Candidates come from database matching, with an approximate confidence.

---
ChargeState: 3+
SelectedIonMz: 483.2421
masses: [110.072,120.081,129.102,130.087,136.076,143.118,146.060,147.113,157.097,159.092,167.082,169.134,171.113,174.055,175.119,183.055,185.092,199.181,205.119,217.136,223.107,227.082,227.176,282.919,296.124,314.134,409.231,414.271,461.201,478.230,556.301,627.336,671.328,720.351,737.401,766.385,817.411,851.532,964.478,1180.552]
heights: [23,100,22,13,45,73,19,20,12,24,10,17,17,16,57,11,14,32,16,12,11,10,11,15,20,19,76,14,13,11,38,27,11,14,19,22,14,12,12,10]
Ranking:
#1 GLPSEFW[Trp->Kynurenin]AFPHR (prob. 90%)
Mods: oxidation to kynurenine on W7 | Calculated monoisotopic mass: 1446.7044 Da | Precursor error: +0.0 ppm | Matched intensity: 62% | Cleavages seen: 8 of 11 | Neutral mass: 1446.704 Da | Order not shown by the fragments: G1-L2, S4-E5, P10-H11
Fragment matches:
* 110.072 = imm H
* 120.081 = imm F
* 143.118 = a2
* 157.097 = int PS-CO
* 159.092 = imm W
* 167.082 = int PS-H2O
* 171.113 = b2
* 175.119 = y1
* 185.092 = int PS
* 205.119 = y3++
* 296.124 = int PSE-H2O
* 314.134 = int PSE
* 409.231 = y3
* 461.201 = int PSEF
* 556.301 = y4
* 627.336 = y5
* 817.411 = y6
* 964.478 = y7
* 1180.552 = y9

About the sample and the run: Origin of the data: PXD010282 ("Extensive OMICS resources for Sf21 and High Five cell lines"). Species listed for the study: Spodoptera frugiperda and Trichoplusia ni. The sample: strain: Sf21; material: cells; extract: tryptic peptides, high pH reversed-phase prefractionated; method: MaxQuant Andromeda peak list, HCD FTMS. Enzyme: trypsin. Processing: isotope clusters collapsed and converted to charge 1; other peaks left as measured.